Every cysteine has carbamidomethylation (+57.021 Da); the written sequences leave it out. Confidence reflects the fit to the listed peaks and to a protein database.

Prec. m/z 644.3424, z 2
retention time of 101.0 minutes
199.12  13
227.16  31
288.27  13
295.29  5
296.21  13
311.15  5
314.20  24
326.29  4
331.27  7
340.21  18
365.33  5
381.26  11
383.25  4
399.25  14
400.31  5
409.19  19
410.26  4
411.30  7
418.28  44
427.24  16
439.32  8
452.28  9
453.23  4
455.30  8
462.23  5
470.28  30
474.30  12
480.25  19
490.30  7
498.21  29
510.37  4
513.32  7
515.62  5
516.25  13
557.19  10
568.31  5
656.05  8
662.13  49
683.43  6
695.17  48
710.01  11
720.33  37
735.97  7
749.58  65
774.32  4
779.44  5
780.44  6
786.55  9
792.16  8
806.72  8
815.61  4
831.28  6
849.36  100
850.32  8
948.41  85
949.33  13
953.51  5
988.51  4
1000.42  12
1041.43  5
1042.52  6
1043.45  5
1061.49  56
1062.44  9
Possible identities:
1) LLIVEDDSDIR - 99%
Modified residues: none | Elemental formula: C55H94N14O21 | Calculated mass: 1286.6718 Da | Cleavages seen: 7 of 10 | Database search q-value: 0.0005 | Order not fixed by the main ion series: S8-D9, I10-R11
Peak assignments:
199.12  13 a2+
227.16  31 b2+
288.27  13 y2+
295.29  5 none
296.21  13 none
311.15  5 none
314.20  24 none
326.29  4 none
331.27  7 none
340.21  18 b3+
365.33  5 none
381.26  11 none
383.25  4 none
399.25  14 none
400.31  5 none
409.19  19 none
410.26  4 none
411.30  7 a4+
418.28  44 none
427.24  16 none
439.32  8 b4+
452.28  9 none
453.23  4 none
455.30  8 none
462.23  5 none
470.28  30 none
474.30  12 none
480.25  19 none
490.30  7 y4+
498.21  29 none
510.37  4 none
513.32  7 none
515.62  5 none
516.25  13 none
557.19  10 none
568.31  5 b5+
656.05  8 none
662.13  49 none
683.43  6 b6+
695.17  48 none
710.01  11 none
720.33  37 y6+
735.97  7 none
749.58  65 none
774.32  4 none
779.44  5 none
780.44  6 b7-H2O+
786.55  9 none
792.16  8 none
806.72  8 none
815.61  4 none
831.28  6 y7-H2O+
849.36  100 y7+
850.32  8 y7+ 13C
948.41  85 y8+
949.33  13 y8+ 13C
953.51  5 none
988.51  4 none
1000.42  12 b9+
1041.43  5 none
1042.52  6 none
1043.45  5 none
1061.49  56 y9+
1062.44  9 y9+ 13C

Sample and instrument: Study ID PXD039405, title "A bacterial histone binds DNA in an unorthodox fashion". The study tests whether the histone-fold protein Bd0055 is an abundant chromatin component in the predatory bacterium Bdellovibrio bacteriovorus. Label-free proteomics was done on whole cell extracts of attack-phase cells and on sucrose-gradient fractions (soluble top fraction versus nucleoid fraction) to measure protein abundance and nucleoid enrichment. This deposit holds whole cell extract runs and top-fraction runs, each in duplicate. Conditions of this sample: organism: Bdellovibrio bacteriovorus; material: cells; extract: sucrose gradient top fraction (soluble cytosolic proteins); method: LTQ Orbitrap Velos, CID, 120 min stepped gradient. The proteins were cleaved with trypsin. The spectra were recorded with CID fragmentation. Fragment m/z values are accurate only to about 0.5.